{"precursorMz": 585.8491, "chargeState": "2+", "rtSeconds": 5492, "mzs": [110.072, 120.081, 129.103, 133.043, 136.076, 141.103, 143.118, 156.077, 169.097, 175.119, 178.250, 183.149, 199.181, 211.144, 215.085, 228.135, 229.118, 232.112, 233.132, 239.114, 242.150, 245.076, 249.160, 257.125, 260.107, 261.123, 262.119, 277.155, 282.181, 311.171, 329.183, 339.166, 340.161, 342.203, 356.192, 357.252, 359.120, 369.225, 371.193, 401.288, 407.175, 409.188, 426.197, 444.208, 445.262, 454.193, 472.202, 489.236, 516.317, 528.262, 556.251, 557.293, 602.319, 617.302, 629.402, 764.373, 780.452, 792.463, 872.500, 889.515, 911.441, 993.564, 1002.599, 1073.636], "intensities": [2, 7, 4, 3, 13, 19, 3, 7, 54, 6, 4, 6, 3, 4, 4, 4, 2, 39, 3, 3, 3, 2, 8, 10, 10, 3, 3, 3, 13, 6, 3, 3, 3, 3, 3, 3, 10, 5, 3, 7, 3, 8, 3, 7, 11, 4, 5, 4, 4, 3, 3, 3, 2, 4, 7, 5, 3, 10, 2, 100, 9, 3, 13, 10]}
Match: PALPYLDIIR
Estimated confidence: 99%
Lower-ranked matches: none in contention
PTMs: none | Formula: C56H91N13O14 | Calculated mass: 1169.6808 Da | Mass error: +2.4 ppm | Bond coverage: 8 of 9 | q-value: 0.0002
Fragment matches: {"136.076": "imm. Y", "141.103": "a2", "169.097": "b2", "175.119": "y1", "183.149": "LP-CO internal", "211.144": "LP internal", "229.118": "LD internal", "249.160": "YL-CO internal", "261.123": "PY internal", "277.155": "YL internal", "282.181": "b3", "342.203": "LDI internal", "401.288": "y3", "445.262": "y7^2", "489.236": "PYLD internal", "516.317": "y4", "602.319": "PYLDI internal", "629.402": "y5", "792.463": "y6", "889.515": "y7", "1002.599": "y8", "1073.636": "y9"}

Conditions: The sample originates from Moorella thermoacetica ATCC 39073. Sample details: strain: ATCC 39073. Digestion protease: trypsin. Data were collected with HCD fragmentation on Orbitrap Fusion Lumos.